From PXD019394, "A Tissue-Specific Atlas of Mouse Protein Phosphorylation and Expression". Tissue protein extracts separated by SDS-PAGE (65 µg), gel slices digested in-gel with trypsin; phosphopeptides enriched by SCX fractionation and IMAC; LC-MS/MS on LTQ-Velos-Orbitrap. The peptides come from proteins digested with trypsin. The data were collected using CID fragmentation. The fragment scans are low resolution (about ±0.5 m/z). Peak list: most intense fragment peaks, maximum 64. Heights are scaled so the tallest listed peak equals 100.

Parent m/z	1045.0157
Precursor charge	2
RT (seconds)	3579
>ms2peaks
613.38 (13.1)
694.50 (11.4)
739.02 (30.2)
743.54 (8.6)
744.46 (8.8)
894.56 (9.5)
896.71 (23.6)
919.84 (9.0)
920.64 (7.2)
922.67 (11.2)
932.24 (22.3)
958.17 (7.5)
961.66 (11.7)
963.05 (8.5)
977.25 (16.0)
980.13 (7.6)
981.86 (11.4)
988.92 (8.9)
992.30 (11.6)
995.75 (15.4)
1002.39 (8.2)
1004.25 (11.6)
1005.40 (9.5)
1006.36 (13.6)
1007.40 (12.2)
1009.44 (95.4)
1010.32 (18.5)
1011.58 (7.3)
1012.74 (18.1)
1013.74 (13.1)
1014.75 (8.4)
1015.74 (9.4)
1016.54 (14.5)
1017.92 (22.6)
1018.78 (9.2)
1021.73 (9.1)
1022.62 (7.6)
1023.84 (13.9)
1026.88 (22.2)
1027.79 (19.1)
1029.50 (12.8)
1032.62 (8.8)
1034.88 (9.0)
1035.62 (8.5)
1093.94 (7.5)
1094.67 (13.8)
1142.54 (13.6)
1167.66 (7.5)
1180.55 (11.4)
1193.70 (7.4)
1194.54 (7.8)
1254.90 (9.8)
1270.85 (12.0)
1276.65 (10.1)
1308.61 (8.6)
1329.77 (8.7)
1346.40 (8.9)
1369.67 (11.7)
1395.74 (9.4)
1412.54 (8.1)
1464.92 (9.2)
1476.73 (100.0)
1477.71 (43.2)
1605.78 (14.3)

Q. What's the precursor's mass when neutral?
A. It is 2088.017 Da, since (m/z − 1.00728) × 2 gives that value.

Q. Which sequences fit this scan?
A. LIAWEPAQEEEVTM(ox)VTAR
Estimated confidence: 0.99

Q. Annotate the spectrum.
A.
mz,ion
613.38,b(5)
694.50,y(6)
739.02,y(13)²⁺
896.71,y(15)²⁺
922.67,y(8)
932.24,y(16)²⁺
1167.66,b(10)
1180.55,y(10)
1308.61,y(11)
1395.74,b(12)
1476.73,y(13)
1477.71,y(13) 13C
1605.78,y(14)

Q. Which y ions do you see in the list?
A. y6, y8, y10, y11, y13, y14, y15 and y16.

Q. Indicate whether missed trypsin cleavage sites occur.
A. There are none.

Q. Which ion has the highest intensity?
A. The peak at m/z 1476.73 is assigned to y(13), which represents the last 13 residues (PAQEEEVTMVTAR), charge 1+.